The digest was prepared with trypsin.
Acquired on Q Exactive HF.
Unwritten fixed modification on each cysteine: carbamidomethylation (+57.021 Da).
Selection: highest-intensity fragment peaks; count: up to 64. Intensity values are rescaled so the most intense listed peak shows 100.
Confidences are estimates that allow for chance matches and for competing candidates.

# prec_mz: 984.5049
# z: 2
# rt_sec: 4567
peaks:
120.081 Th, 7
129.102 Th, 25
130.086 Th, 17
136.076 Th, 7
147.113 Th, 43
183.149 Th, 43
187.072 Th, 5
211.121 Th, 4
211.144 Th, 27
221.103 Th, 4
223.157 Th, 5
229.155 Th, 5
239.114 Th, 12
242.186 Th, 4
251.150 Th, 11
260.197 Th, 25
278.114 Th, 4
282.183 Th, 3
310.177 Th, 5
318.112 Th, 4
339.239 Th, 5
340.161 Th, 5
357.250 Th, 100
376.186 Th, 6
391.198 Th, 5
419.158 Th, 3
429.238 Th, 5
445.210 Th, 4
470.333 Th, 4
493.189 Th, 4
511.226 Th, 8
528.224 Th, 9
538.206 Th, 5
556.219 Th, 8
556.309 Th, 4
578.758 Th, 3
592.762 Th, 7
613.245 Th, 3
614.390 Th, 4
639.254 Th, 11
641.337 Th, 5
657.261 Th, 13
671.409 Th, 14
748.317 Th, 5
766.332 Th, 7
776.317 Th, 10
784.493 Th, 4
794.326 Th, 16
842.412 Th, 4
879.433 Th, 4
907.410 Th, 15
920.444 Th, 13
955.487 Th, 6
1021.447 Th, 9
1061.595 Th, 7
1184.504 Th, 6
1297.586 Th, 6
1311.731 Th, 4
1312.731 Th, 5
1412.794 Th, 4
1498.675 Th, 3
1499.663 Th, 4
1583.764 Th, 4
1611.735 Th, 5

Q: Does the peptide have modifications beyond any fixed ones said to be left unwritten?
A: No, none to report.

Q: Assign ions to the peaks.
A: 147.113 y1 +K, 260.197 y2 +L, 357.250 y3 +P, 470.333 y4 +L, 614.390 y6 +SG, 671.409 y7 +G, 784.493 y8 +I, 1061.595 y10 +NY, 1311.731 y12 +HI, 1412.794 y13 +T, 187.072 b2 +DA, 318.112 b3 +M, 419.158 b4 +T, 556.219 b5 +H, 657.261 b6 +T, 794.326 b7 +H, 907.410 b8 +I, 1021.447 b9 +N, 511.226 b9++, 1184.504 b10 +Y, 592.762 b10++, 1297.586 b11 +I, 1498.675 b14 +GSG, 129.102 y1-H2O, 130.086 y1-NH3, 242.186 y2-H2O, 339.239 y3-H2O, 538.206 b5-H2O, 639.254 b6-H2O, 776.317 b7-H2O, 528.224 a5, 766.332 a7, 183.149 int LP-CO, 211.144 int LP, 221.103 int TH-H2O, 223.157 int HI-CO, 239.114 int TH, 251.150 int HI, 278.114 int NY, 340.161 int THT, 391.198 int INY, 136.076 Imm-Y, 1312.731 y12 13C

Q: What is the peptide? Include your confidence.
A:
#1 DAMTHTHINYIGSGLPLK - 99%

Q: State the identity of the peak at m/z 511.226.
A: m/z 511.226 is due to b9++, that is, the first 9 residues (DAMTHTHIN), charge 2+.